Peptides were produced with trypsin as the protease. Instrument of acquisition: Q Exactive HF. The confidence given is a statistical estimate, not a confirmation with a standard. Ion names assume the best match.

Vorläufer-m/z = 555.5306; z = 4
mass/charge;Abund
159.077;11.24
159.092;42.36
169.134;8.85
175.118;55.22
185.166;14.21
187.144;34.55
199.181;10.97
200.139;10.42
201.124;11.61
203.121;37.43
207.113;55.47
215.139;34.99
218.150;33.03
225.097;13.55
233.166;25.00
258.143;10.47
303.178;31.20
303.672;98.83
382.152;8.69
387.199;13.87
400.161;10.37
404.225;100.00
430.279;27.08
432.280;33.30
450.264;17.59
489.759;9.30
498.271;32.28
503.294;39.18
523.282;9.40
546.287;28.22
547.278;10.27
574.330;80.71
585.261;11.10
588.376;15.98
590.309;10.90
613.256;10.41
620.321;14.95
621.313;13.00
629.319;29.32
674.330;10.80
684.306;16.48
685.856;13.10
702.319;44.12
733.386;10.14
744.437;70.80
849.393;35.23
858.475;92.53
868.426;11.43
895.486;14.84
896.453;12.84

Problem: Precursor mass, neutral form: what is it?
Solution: Using (m/z − 1.00728) × 4, the mass is 2218.093 Da.

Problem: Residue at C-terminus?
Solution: That is arginine (R).

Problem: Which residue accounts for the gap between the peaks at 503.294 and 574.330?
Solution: Delta = 71.036; match: alanine (A) (residue mass 71.037).

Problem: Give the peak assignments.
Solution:
175.118,y1
303.178,y3
404.225,y4
503.294,y5
574.330,y6
744.437,y8
858.475,y9
498.271,y10++
629.319,y12++
685.856,y13++
387.199,b4
702.319,b6
849.393,b7
489.759,y10-NH3++
547.278,y11-NH3++
620.321,y12-H2O++
684.306,b6-H2O
159.077,TG internal
201.124,VT internal
258.143,VTG internal
400.161,FDH internal
159.092,Imm-W

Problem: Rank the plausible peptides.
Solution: NSKGEWFLFDHNGIAVTGAR
Probability: 99%

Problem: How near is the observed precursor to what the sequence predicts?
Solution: With a calculated m/z of 555.5303, the error comes to +0.6 ppm.

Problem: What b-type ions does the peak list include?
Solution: b4, b6 and b7.

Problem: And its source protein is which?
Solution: dextransucrase (gtfC, M4JBQ6), residues 1313 to 1332; it is shared, with other genes numbering 1.